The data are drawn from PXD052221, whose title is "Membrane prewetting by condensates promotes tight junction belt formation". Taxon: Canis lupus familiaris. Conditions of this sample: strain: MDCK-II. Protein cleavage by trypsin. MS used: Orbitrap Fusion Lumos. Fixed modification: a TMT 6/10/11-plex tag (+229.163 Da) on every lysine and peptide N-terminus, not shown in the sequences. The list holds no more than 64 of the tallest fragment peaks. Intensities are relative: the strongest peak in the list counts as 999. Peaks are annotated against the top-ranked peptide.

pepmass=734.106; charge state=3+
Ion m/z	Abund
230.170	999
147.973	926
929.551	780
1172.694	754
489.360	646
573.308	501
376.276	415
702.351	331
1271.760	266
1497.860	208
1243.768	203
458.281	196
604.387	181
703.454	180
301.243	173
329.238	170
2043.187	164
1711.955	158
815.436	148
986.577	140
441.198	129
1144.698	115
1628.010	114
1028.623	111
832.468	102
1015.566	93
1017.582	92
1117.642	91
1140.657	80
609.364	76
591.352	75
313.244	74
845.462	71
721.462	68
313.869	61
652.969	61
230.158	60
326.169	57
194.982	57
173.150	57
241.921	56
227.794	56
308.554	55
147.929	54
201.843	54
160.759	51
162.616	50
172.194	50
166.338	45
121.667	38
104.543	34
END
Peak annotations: y1 +K 376.276, y2 +I 489.360, y3 +D 604.387, y4 +V 703.454, y6 +PE 929.551, y7 +V 1028.623, y10 +EIK 1628.010, b1 +V 329.238, b2 +E 458.281, b3 +D 573.308, b4 +E 702.351, b5 +I 815.436, b6 +K 1172.694, b7 +V 1271.760, b9 +PE 1497.860, b11 +VD 1711.955, a1 301.243, a6 1144.698, a7 1243.768, VPE internal 326.169, PEVD internal 441.198, cleaved tag 230.170
Sequences that fit:
  VEDEIKVPEVDIK | 99%
Chemical formula: C91[13C]12H173N18[15N]3O30 | Matched intensity: 70% | Bond coverage: 11 of 12 | Stretches of unproven order: P8-E9